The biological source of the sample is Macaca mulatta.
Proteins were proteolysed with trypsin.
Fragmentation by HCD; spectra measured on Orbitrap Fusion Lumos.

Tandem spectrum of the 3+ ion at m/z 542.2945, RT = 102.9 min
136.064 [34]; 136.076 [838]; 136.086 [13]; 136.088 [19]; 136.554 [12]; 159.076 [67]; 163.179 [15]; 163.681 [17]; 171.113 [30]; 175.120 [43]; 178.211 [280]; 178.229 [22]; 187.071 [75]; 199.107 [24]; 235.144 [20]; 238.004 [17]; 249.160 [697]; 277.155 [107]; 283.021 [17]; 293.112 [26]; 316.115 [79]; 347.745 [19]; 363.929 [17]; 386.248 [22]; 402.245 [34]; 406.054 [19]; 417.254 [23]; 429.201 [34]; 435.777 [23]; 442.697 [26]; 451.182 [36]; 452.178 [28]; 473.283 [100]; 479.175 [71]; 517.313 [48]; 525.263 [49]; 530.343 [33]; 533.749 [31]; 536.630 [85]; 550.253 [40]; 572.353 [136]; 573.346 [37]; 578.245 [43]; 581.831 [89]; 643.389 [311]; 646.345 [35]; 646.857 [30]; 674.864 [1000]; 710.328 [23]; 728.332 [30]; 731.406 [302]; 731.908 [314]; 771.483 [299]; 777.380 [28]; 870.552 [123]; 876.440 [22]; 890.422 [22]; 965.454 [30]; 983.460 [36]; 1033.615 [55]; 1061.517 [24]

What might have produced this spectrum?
{"YLGEEYVKAVANLR": "almost certain"}

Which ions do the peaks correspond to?
| m/z | ion |
|---|---|
| 136.076 | imm(Y) |
| 159.076 | internal GE-CO |
| 171.113 | internal LG |
| 175.120 | y1 |
| 187.071 | internal GE |
| 249.160 | a2 |
| 277.155 | b2 |
| 293.112 | internal EY |
| 316.115 | internal GEE |
| 386.248 | y7^2 |
| 402.245 | y3 |
| 429.201 | internal LGEE |
| 435.777 | y8^2 |
| 473.283 | y4 |
| 479.175 | internal GEEY |
| 517.313 | y9^2 |
| 572.353 | y5 |
| 581.831 | y10^2 |
| 643.389 | y6 |
| 646.345 | y11^2 |
| 674.864 | y12^2 |
| 731.406 | y13^2 |
| 731.908 | y13^2 iso1 |
| 771.483 | y7 |
| 870.552 | y8 |
| 965.454 | b8-NH3 |
| 1033.615 | y9 |